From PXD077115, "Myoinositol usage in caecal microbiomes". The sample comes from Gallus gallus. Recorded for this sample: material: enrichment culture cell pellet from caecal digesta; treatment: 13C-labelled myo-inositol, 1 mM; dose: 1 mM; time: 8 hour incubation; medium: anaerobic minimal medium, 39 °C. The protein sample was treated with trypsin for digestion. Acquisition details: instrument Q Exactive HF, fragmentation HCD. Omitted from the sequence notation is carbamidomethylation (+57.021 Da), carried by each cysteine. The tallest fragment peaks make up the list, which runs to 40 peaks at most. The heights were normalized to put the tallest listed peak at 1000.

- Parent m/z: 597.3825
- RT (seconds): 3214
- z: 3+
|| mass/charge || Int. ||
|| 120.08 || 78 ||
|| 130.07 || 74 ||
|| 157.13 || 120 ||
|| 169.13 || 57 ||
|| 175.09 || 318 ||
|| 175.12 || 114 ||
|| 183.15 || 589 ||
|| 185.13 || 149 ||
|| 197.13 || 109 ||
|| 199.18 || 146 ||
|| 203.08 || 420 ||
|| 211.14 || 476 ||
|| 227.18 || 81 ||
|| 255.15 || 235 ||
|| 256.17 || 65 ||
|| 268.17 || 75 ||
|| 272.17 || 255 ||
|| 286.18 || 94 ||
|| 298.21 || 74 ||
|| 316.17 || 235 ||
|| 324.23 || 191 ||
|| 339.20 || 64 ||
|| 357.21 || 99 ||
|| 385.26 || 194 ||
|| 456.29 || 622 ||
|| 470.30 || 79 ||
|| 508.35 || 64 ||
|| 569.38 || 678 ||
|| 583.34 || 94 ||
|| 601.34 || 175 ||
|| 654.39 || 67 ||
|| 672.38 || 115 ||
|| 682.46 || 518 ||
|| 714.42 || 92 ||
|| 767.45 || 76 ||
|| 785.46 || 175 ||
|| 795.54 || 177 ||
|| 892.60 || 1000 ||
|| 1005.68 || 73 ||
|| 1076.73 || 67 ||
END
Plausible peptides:
* MALLTALALPLLLALPR (confidence 99%)
PTMs: none; Formula: C85H152N20O19S; Theoretical neutral mass: 1789.1263 Da; Bonds covered: 13 of 16; Organism: Gallus gallus; Measured neutral mass: 1789.126 Da; Stretches of unproven order: M1-A2, L4-A6
Explained peaks: 175.12 (y(1)); 272.17 (y(2)); 385.26 (y(3)); 456.29 (y(4)); 569.38 (y(5)); 682.46 (y(6)); 795.54 (y(7)); 892.60 (y(8)); 1005.68 (y(9)); 1076.73 (y(10)); 203.08 (b(2)); 316.17 (b(3)); 601.34 (b(6)); 714.42 (b(7)); 785.46 (b(8)); 255.15 (y(2)-NH3); 767.45 (b(8)-H2O); 175.09 (a(2)); 157.13 (int AL-CO); 183.15 (int LP-CO); 185.13 (int AL); 199.18 (int LL-CO); 211.14 (int LP); 227.18 (int LL); 256.17 (int ALA); 268.17 (int LTA-H2O); 286.18 (int LTA); 298.21 (int ALL); 324.23 (int LPL); 357.21 (int TALA); 508.35 (int PLLLA)